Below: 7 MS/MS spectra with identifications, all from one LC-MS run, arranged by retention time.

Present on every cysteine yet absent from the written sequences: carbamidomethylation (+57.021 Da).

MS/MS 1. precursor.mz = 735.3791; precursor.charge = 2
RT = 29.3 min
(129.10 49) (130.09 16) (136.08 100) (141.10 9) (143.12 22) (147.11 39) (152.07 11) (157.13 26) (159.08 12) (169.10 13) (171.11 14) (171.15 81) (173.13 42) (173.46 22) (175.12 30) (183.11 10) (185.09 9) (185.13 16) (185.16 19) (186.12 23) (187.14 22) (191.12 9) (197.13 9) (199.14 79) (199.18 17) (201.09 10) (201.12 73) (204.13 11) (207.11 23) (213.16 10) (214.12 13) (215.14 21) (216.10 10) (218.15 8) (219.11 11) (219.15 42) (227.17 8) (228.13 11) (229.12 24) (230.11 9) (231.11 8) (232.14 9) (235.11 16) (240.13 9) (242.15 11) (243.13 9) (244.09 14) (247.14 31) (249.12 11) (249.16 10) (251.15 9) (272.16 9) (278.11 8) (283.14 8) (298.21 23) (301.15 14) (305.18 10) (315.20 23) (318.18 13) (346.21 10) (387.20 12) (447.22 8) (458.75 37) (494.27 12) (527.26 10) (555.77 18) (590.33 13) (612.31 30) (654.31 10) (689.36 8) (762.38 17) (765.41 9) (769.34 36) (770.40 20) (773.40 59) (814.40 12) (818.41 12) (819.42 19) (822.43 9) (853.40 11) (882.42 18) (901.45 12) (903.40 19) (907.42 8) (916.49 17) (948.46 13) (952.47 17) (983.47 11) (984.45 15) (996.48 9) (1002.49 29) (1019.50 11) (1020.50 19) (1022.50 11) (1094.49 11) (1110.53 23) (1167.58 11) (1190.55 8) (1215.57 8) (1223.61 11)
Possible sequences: {"FVIGGPHGDSGLTGR": 0.90}
Peaks accounted for: 219.15 -> a2, 247.14 -> b2, 175.12 -> y1, 612.31 -> y13++, 1110.53 -> y12, 555.77 -> y12++, 762.38 -> y8, 590.33 -> y6, 1223.61 -> y13, 527.26 -> y11++, 996.48 -> y10, 232.14 -> y2

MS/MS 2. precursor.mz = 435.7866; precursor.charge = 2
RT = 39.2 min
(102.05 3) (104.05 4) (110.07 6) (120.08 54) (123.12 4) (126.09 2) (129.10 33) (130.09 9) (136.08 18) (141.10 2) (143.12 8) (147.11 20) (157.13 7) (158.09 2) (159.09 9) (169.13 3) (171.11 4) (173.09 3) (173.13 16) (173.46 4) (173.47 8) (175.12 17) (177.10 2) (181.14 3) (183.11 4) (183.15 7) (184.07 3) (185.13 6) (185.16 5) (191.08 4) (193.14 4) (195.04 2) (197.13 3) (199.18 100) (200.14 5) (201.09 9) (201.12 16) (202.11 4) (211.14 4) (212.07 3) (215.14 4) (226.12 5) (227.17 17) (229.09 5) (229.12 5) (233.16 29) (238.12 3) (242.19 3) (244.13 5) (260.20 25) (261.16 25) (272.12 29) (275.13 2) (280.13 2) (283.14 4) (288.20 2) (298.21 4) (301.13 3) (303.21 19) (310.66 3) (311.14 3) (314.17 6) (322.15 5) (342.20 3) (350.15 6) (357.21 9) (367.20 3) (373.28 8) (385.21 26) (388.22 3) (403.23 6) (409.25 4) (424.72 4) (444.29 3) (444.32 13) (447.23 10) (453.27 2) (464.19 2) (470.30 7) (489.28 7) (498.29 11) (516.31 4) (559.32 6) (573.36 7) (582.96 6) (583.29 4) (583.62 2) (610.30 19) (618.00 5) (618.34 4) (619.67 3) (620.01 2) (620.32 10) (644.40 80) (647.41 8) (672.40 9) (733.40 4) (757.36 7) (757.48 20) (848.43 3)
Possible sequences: {"IIAEALLK": 0.99}
Peaks accounted for: 199.18 -> a2, 644.40 -> y6, 129.10 -> y1-H2O, 272.12 -> internal AEA, 385.21 -> internal IAEA, 260.20 -> y2, 757.48 -> y7, 147.11 -> y1, 227.17 -> b2, 444.32 -> y4, 498.29 -> b5, 130.09 -> y1-NH3, 373.28 -> y3, 573.36 -> y5, 470.30 -> a5, 314.17 -> internal IAE, 409.25 -> b4-H2O, 298.21 -> b3, 242.19 -> y2-H2O, 102.05 -> immonium E

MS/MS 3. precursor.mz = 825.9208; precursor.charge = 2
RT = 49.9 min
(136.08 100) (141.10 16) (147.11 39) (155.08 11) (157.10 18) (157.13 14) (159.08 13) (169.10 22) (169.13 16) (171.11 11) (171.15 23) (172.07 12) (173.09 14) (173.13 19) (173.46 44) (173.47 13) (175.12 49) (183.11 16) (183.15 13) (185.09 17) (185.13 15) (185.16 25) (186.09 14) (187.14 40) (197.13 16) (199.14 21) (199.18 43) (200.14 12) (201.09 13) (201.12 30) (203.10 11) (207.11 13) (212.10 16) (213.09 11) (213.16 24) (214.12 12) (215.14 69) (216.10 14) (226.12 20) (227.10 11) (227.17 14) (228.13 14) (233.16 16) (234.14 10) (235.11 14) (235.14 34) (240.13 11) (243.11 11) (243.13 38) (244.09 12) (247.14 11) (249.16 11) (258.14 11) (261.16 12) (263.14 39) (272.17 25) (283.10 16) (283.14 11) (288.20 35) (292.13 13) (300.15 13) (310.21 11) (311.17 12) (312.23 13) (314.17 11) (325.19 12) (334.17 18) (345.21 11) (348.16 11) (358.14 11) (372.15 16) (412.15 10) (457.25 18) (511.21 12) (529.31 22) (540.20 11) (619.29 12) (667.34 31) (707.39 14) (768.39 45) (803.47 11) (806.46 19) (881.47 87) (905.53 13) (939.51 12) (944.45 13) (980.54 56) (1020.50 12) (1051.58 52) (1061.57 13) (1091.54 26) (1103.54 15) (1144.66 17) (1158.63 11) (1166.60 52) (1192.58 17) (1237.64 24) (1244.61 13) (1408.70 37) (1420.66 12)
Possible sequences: {"IEGNADAVLTYSEIR": 0.99}
Peaks accounted for: 136.08 -> immonium Y, 881.47 -> y7, 215.14 -> a2, 980.54 -> y8, 1051.58 -> y9, 1166.60 -> y10, 175.12 -> y1, 768.39 -> y6, 243.13 -> b2, 1408.70 -> y13, 288.20 -> y2, 667.34 -> y5, 1237.64 -> y11, 372.15 -> internal EGNA, 300.15 -> b3, 358.14 -> internal GNAD, 243.11 -> internal GNA

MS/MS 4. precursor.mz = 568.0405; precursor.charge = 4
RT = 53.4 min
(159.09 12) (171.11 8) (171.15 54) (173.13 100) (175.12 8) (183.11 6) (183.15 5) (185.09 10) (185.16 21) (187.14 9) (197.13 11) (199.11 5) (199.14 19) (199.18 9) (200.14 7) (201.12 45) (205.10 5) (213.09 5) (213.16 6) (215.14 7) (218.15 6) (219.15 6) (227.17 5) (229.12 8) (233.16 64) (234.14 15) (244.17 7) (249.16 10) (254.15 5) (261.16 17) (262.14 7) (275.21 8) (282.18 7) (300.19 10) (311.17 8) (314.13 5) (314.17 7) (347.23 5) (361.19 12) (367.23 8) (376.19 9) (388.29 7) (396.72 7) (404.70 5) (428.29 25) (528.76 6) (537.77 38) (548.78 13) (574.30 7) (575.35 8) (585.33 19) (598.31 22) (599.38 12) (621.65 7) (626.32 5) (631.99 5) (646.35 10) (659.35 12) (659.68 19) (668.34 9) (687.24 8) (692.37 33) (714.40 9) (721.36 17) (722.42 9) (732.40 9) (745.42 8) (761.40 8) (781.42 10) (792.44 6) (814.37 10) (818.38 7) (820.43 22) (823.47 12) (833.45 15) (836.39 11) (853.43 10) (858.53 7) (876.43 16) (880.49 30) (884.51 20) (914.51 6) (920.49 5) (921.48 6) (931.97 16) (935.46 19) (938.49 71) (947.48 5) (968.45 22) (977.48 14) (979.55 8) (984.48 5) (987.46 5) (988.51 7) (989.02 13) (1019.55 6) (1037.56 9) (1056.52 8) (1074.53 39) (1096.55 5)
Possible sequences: {"FLDPPLHEFVPTEEDDIKK": 0.99}
Peaks accounted for: 233.16 -> a2, 1074.53 -> y9, 537.77 -> y9++, 820.43 -> b7, 598.31 -> b10++, 261.16 -> b2, 721.36 -> internal PPLHEF, 876.43 -> y7, 977.48 -> y8, 548.78 -> b9++, 376.19 -> b3, 1056.52 -> y9-H2O, 687.24 -> internal PTEEDD, 275.21 -> y2, 574.30 -> internal PPLHE, 388.29 -> y3, 792.44 -> a7, 528.76 -> y9-H2O++, 947.48 -> y16++, 1096.55 -> b9, 631.99 -> y16+++

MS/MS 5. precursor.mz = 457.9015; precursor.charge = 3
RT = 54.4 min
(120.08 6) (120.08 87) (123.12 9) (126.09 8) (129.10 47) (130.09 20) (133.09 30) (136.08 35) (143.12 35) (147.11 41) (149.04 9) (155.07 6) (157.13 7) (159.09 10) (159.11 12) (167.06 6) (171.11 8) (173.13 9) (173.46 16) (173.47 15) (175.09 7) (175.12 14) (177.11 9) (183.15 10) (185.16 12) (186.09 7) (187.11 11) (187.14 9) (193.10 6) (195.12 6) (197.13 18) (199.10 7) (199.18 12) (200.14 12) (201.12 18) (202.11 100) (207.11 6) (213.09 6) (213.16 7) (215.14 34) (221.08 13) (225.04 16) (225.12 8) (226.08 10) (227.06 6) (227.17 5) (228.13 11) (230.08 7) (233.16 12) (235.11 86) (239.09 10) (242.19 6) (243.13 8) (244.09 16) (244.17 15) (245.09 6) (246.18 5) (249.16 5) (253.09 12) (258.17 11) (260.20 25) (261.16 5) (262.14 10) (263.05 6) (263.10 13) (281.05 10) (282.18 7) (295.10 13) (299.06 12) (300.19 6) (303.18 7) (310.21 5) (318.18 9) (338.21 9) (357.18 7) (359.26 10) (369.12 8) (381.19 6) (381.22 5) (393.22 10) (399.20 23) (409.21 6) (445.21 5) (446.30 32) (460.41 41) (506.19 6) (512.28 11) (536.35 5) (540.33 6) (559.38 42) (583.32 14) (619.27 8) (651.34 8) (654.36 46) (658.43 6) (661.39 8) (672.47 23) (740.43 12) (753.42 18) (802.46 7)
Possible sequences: {"DFENLVAAIHDK": 0.99}
Peaks accounted for: 120.08 -> immonium F, 235.11 -> a2, 129.10 -> y1-H2O, 654.36 -> y6, 147.11 -> y1, 399.20 -> y3, 130.09 -> y1-NH3, 753.42 -> y7, 583.32 -> y5, 263.10 -> b2, 512.28 -> y4, 262.14 -> y2, 393.22 -> internal AAIH, 619.27 -> b5, 357.18 -> internal ENL, 245.09 -> b2-H2O, 506.19 -> b4, 381.19 -> y3-H2O

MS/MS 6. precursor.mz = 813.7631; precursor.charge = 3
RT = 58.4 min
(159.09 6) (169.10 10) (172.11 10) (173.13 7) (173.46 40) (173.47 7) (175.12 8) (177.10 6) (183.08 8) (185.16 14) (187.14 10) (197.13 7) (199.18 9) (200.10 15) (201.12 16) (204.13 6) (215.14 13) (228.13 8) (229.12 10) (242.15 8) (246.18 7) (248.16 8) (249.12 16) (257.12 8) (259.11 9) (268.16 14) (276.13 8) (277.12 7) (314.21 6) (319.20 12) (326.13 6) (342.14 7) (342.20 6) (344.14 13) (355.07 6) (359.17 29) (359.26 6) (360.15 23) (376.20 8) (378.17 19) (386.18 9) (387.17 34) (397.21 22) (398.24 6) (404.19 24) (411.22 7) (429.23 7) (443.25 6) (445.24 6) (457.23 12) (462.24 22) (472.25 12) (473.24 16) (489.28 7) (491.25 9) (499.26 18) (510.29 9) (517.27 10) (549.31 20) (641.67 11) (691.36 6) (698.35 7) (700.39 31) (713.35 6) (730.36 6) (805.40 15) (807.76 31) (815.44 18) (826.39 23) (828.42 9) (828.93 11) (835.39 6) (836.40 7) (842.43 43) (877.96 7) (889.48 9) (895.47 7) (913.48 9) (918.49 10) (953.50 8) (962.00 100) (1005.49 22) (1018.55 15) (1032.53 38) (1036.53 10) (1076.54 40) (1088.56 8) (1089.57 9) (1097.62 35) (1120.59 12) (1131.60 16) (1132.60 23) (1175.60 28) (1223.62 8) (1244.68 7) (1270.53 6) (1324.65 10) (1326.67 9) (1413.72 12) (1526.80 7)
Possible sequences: {"QAGFIPAVELSNDPTAKPEDIVK": 0.99}
Peaks accounted for: 962.00 -> y18++, 1097.62 -> y10, 387.17 -> b4-NH3, 807.76 -> p-H2O+++, 700.39 -> y6, 404.19 -> b4, 397.21 -> internal PAVE, 549.31 -> y10++, 499.26 -> b5-H2O, 1018.55 -> y19++, 200.10 -> b2, 268.16 -> internal PAV, 457.23 -> internal EDIV, 1120.59 -> y21++, 1413.72 -> y13, 172.11 -> a2, 517.27 -> b5, 1324.65 -> b13-H2O, 510.29 -> internal PAVEL, 828.42 -> y15++, 1326.67 -> y12, 913.48 -> b9, 386.18 -> b4-H2O, 257.12 -> b3, 183.08 -> b2-NH3, 376.20 -> a4, 276.13 -> internal AGF, 953.50 -> y18-NH3++, 246.18 -> y2, 489.28 -> a5, 1526.80 -> y14, 895.47 -> b9-H2O, 429.23 -> internal VELS, 877.96 -> y16++, 342.20 -> internal VEL, 398.24 -> internal PTAK, 359.26 -> y3

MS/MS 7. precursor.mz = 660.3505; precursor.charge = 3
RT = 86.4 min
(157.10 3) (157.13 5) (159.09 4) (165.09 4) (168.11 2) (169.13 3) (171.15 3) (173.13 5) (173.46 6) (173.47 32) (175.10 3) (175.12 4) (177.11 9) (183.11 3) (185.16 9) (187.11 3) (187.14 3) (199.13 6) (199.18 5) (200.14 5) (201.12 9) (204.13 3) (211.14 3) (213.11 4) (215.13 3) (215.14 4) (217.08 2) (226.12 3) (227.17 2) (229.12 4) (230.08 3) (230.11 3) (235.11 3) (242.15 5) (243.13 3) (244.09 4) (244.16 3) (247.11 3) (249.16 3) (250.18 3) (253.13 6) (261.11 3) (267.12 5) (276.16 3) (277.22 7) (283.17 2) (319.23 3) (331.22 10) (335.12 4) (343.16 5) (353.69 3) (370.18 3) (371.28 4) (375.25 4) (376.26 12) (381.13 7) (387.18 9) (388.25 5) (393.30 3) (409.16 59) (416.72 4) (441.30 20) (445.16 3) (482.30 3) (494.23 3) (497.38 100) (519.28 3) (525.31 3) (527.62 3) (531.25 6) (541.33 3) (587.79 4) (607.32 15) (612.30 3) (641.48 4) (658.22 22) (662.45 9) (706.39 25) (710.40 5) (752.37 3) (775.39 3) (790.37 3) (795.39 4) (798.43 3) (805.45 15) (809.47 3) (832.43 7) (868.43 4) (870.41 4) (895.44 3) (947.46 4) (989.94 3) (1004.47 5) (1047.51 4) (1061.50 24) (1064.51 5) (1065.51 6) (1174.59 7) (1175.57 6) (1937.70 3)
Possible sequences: {"HGIDALVVIGGDGSYHGALK": 0.98}
Peaks accounted for: 706.39 -> b7, 1061.50 -> y11, 805.45 -> b8, 607.32 -> b6, 1174.59 -> y12, 832.43 -> y8, 531.25 -> y11++, 1004.47 -> y10, 388.25 -> y4, 587.79 -> y12++, 416.72 -> y8++, 947.46 -> y9, 353.69 -> b7++, 494.23 -> b5, 525.31 -> y5

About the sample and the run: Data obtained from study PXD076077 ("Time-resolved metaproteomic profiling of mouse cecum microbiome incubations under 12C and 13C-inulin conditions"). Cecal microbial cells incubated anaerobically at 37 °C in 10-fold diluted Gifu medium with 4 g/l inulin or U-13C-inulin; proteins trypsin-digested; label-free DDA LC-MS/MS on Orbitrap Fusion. Proteins were cut into peptides with trypsin. Acquisition: HCD on Orbitrap Fusion.